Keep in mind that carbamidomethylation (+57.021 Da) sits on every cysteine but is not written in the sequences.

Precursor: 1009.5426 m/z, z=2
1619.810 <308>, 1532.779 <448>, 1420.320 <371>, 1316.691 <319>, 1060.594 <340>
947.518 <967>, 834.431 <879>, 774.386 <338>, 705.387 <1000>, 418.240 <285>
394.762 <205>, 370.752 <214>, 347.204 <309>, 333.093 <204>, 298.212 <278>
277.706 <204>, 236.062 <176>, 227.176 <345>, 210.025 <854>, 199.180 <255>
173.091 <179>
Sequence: LLATSTDQQLIESSLATAR, firm, 99%
Calculated monoisotopic mass: 2017.0691 Da
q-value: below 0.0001
From protein: TOG domain-containing protein (gcn-1, B3CJ34)
Protein's organism: Caenorhabditis elegans
Measured neutral mass: 2017.071 Da
Order not fixed by the main ion series: T6-D7, S13-L15, T17-R19
Assigned peaks:
  173.091 internal AT
  199.180 a2
  227.176 b2
  298.212 b3
  347.204 y3
  418.240 y4
  705.387 y7
  834.431 y8
  947.518 y9
  1060.594 y10
  1316.691 y12
  1532.779 y14
  1619.810 y15

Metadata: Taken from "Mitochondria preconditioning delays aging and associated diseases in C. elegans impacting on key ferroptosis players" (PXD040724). The sample analysed here came from Caenorhabditis elegans. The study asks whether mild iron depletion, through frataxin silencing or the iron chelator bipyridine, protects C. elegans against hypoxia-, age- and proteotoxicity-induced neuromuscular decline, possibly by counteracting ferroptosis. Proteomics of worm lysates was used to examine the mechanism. Enzyme used for proteolysis: trypsin. Spectra were acquired on Q Exactive.